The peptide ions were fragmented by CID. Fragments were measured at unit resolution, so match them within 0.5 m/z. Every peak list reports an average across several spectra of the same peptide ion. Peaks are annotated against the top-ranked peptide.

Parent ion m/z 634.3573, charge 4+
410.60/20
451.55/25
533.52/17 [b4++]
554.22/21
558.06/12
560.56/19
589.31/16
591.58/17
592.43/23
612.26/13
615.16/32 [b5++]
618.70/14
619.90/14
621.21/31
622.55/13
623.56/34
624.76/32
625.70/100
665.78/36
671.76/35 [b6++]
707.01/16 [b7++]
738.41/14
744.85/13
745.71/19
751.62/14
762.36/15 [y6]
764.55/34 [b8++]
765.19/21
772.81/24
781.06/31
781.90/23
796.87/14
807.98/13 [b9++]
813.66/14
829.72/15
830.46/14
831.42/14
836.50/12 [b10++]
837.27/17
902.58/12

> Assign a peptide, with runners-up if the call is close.
[iTRAQ8plex]-K[iTRAQ8plex]AEQYLADSGTPYTIIR
Reliability: 99%